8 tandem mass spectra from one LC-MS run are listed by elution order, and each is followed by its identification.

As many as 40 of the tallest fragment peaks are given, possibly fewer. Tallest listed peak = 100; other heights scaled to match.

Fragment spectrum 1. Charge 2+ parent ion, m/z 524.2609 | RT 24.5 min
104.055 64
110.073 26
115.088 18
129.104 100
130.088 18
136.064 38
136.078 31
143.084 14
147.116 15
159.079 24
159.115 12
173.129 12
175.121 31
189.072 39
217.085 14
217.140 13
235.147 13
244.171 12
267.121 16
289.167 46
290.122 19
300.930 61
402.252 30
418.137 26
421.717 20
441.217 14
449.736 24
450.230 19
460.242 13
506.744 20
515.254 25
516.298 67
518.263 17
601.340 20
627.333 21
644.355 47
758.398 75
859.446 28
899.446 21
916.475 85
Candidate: MGTNQNLNR - 99%
Theoretical neutral mass: 1046.4927 Da
Error: +13.8 ppm
Cleavages seen: 8 of 8
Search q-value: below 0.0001
Fragment matches:
104.055	immonium M
159.079	int GT
175.121	y1
189.072	b2
289.167	y2
290.122	b3
402.252	y3
421.717	y7-NH3++
449.736	y8-H2O++
450.230	y8-NH3++
515.254	parent-H2O++
516.298	y4
627.333	y5-NH3
644.355	y5
758.398	y6
859.446	y7
899.446	y8-NH3
916.475	y8

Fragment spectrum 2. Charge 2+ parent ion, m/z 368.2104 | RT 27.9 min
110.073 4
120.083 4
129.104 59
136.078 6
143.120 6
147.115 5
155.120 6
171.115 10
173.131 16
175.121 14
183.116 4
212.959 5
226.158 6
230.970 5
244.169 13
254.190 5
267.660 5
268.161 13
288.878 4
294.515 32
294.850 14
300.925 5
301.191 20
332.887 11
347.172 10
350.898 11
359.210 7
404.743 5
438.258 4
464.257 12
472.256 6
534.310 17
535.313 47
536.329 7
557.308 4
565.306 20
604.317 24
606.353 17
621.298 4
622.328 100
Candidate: LGTYGPK - 99%
Theoretical neutral mass: 734.3963 Da
Error: +13.5 ppm
Cleavages seen: 6 of 6
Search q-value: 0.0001
Fragment matches:
129.104	y1-H2O
136.078	immonium Y
143.120	a2
147.115	y1
171.115	b2
226.158	y2-H2O
244.169	y2
301.191	y3
464.257	y4
565.306	y5
604.317	y6-H2O
622.328	y6

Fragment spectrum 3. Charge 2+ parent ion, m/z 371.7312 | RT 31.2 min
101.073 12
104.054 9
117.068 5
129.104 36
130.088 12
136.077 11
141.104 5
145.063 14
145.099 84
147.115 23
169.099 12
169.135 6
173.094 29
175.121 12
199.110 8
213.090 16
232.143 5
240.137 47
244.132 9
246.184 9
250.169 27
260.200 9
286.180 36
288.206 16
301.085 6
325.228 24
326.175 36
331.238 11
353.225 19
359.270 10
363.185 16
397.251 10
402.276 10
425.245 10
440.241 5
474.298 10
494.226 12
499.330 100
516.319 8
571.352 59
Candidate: SGVPAAIK - 99%
Theoretical neutral mass: 741.4385 Da
Error: +12.6 ppm
Cleavages seen: 6 of 7
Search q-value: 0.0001
Fragment matches:
117.068	a2
129.104	y1-H2O
130.088	y1-NH3
145.063	b2
147.115	y1
240.137	int PAA
244.132	b3
250.169	y5++
260.200	y2
331.238	y3
353.225	int PAAI
402.276	y4
499.330	y5

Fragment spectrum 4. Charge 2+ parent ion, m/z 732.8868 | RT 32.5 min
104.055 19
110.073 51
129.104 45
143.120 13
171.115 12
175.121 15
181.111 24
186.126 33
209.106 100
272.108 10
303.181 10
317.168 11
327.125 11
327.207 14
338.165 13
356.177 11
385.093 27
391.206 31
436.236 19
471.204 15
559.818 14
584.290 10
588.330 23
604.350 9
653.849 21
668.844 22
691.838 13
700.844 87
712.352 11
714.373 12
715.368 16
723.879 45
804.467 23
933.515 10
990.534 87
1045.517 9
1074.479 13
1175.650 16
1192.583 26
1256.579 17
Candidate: GTMGKGESINTITR - 99%
Theoretical neutral mass: 1463.7402 Da
Error: +12.8 ppm
Cleavages seen: 8 of 13
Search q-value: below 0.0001
Fragment matches:
104.055	immonium M
175.121	y1
272.108	b3-H2O
317.168	int MGK
559.818	y10++
588.330	y11++
604.350	y5
653.849	y12++
723.879	parent-H2O++
804.467	y7
933.515	y8
990.534	y9
1175.650	y11

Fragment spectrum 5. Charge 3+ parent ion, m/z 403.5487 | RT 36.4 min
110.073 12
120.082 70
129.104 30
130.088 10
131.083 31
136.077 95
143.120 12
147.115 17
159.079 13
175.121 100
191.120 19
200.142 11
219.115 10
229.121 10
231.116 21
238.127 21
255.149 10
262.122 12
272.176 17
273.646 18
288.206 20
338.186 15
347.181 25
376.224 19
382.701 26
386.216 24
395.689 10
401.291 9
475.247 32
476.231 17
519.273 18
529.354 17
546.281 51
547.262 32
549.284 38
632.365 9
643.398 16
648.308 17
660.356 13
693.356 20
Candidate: RFDGALYNPR - 99%
Theoretical neutral mass: 1207.6098 Da
Error: +11.9 ppm
Cleavages seen: 5 of 9
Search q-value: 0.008
Fragment matches:
120.082	immonium F
136.077	immonium Y
175.121	y1
255.149	y2-NH3
272.176	y2
386.216	y3
476.231	b4
549.284	y4
660.356	b6

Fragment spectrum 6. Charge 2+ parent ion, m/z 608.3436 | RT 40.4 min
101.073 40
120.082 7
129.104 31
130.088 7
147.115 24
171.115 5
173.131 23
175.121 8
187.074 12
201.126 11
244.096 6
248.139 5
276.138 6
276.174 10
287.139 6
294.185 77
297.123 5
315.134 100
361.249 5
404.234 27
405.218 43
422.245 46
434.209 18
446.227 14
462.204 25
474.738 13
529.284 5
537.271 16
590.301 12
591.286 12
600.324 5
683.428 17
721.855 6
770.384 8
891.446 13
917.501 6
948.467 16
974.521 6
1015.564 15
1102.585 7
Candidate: IGQENAEITIK - 90%
Theoretical neutral mass: 1214.6507 Da
Error: +18.1 ppm
Cleavages seen: 5 of 10
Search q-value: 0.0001
Fragment matches:
101.073	immonium Q
129.104	y1-H2O
130.088	y1-NH3
147.115	y1
171.115	b2
361.249	y3
917.501	y8
1102.585	y10

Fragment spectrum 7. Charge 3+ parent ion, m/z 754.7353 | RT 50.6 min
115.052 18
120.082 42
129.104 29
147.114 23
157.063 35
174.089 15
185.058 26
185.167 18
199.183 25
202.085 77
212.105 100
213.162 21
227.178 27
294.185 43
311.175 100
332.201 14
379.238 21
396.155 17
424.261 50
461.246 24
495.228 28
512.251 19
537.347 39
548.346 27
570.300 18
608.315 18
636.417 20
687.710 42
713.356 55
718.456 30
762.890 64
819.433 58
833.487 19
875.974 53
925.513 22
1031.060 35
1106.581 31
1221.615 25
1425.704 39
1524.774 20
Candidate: SNPNVIIVGFDGSEDGISSVKK - 99%
Theoretical neutral mass: 2261.1539 Da
Error: +13.3 ppm
Cleavages seen: 12 of 21
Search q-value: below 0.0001
Fragment matches:
120.082	immonium F
129.104	y1-H2O
147.114	y1
174.089	a2
185.058	b2-NH3
185.167	int VI-CO
199.183	int II-CO
202.085	b2
212.105	int NP
213.162	int VI
227.178	int II
311.175	int PNV
396.155	b4-NH3
424.261	int PNVI
495.228	b5-NH3
512.251	b5
537.347	int PNVII
548.346	y5
608.315	b6-NH3
636.417	int PNVIIV
687.710	y20+++
713.356	y14++
718.456	y7
762.890	y15++
819.433	y16++
833.487	y8
875.974	y17++
925.513	y18++
1031.060	y20++
1106.581	y11
1221.615	y12
1425.704	y14
1524.774	y15

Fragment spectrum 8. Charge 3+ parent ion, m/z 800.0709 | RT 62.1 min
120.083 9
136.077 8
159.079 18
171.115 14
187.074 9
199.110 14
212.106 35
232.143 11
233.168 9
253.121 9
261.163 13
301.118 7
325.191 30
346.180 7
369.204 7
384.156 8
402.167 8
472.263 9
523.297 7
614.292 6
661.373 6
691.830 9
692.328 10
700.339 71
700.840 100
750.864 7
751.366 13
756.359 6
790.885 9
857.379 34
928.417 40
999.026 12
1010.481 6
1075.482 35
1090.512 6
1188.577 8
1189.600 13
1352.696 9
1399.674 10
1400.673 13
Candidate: DAGGTPFTWLYNTEAIHTYLK - 90%
Theoretical neutral mass: 2397.1641 Da
Error: +11.1 ppm
Cleavages seen: 5 of 20
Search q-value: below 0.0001
Fragment matches:
120.083	immonium F
136.077	immonium Y
159.079	a2
187.074	b2
301.118	b4
384.156	b5-H2O
402.167	b5
661.373	y5
999.026	y16++
1352.696	y11

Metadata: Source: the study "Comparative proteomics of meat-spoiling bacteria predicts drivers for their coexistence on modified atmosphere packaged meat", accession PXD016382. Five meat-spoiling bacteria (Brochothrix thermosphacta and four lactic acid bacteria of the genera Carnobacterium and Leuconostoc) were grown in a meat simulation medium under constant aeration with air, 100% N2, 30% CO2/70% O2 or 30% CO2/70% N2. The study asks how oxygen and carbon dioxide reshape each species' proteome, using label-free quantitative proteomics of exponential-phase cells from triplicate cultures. Recorded for this sample: material: bacterial cells; medium: meat simulation medium; time: exponential growth phase. Enzyme used for proteolysis: trypsin. Note that the data were acquired on Q Exactive HF-X with HCD fragmentation.